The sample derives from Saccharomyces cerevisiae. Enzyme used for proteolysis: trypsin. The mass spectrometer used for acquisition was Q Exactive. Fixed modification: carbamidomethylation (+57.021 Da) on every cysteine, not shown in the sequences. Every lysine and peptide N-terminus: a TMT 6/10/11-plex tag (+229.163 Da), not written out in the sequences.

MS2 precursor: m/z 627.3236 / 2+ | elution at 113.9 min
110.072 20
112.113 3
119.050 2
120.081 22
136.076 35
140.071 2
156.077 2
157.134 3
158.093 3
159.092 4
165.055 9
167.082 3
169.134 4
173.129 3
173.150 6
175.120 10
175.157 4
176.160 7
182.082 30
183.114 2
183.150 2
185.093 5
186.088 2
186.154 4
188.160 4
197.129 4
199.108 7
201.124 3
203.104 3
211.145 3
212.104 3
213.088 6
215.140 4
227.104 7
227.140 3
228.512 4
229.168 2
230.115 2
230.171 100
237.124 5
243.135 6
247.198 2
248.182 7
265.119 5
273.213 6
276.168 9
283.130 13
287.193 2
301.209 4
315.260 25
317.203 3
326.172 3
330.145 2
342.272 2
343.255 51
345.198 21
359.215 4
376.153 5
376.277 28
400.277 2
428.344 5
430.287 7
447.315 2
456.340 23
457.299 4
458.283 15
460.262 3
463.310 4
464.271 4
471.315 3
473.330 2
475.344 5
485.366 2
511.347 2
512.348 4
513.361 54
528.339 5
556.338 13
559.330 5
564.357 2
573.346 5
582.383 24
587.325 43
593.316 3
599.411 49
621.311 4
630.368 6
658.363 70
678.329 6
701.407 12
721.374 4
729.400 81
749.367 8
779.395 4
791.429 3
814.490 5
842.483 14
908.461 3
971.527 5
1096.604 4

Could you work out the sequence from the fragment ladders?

The precursor appears at m/z 627.3236 with charge 2+; its neutral mass is 1252.633 Da.

b ladder (N-terminus first), start = proton (1.007):
b1 345.198: +344.191 = D with the terminal +229.16
b2 458.283: +113.085 = L/I
b3 587.325: +129.042 = E
b4 658.363: +71.038 = A
b5 729.400: +71.037 = A
b6 842.483: +113.083 = L/I
b7 971.527: +129.044 = E
From the final b ion to the full peptide (MH+, water subtracted): 264.10 = a mass that would fit T + Y

What the steps support is DLEAALE[264.10]; they leave the rest open. Mass does not tell L from I, so L stands for either.

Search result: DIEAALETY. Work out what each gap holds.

Gap 264.10 -> TY (264.111)
Peptide mass: 1252.639 Da (calculated).

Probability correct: 99%
Ion assignments: 136.076 Imm-Y, 182.082 y1, 230.171 whole tag, 265.119 y2-H2O, 283.130 y2, 317.203 a1, 345.198 b1, 430.287 a2, 458.283 b2, 559.330 a3, 587.325 b3, 630.368 a4, 658.363 b4, 701.407 a5, 729.400 b5, 814.490 a6, 842.483 b6, 971.527 b7